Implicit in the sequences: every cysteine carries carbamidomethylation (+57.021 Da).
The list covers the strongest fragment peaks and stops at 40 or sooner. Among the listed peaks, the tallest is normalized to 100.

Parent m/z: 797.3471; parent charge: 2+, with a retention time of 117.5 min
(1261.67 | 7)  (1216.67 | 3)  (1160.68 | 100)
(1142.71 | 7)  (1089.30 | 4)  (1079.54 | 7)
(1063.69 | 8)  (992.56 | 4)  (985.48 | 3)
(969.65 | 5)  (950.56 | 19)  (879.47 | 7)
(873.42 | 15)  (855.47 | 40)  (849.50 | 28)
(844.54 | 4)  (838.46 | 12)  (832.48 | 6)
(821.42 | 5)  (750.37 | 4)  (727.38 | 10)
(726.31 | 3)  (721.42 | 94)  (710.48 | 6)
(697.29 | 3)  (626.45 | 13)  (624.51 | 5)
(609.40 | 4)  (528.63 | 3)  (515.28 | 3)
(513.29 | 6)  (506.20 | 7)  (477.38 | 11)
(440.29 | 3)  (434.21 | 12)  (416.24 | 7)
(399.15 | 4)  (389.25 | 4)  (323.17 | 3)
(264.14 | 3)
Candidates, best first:
  DDFHSIEMIGGGCR, 90%
Error: +5.3 ppm; Backbone bonds with an ion: 6 of 13; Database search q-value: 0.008; Measured neutral mass: 1592.680 Da; Order not fixed by the main ion series: D1-F3, M8-I9, G10-R14
Fragment annotation:
(1261.67 | 7) [none]  (1216.67 | 3) [y11]  (1160.68 | 100) [none]
(1142.71 | 7) [none]  (1089.30 | 4) [none]  (1079.54 | 7) [y10]
(1063.69 | 8) [none]  (992.56 | 4) [y9]  (985.48 | 3) [none]
(969.65 | 5) [none]  (950.56 | 19) [none]  (879.47 | 7) [y8]
(873.42 | 15) [none]  (855.47 | 40) [none]  (849.50 | 28) [none]
(844.54 | 4) [b7]  (838.46 | 12) [none]  (832.48 | 6) [none]
(821.42 | 5) [none]  (750.37 | 4) [y7]  (727.38 | 10) [none]
(726.31 | 3) [none]  (721.42 | 94) [none]  (710.48 | 6) [none]
(697.29 | 3) [b6-H2O]  (626.45 | 13) [none]  (624.51 | 5) [none]
(609.40 | 4) [none]  (528.63 | 3) [none]  (515.28 | 3) [b4]
(513.29 | 6) [none]  (506.20 | 7) [y5]  (477.38 | 11) [none]
(440.29 | 3) [y8++]  (434.21 | 12) [none]  (416.24 | 7) [none]
(399.15 | 4) [none]  (389.25 | 4) [none]  (323.17 | 3) [none]
(264.14 | 3) [none]

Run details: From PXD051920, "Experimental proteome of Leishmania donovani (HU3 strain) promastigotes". The biological source of the sample is Leishmania donovani. Deep proteome profiling of Leishmania donovani HU3 promastigotes used for proteogenomic re-annotation of the genome, including new protein-coding genes, N-terminal extensions and post-translational modifications. A single cultured sample was digested by different procedures (S-Trap or in-gel, trypsin or chymotrypsin) and analysed by LC-MS/MS; there are no experimental groups. Recorded for this sample: strain: HU3; material: promastigote cells; time: mid-logarithmic growth phase; medium: RPMI with 10% fetal bovine serum and hemin. The proteins were cleaved with trypsin. Data acquired on LTQ Orbitrap Velos. Expect fragment mass errors of up to 0.5 m/z.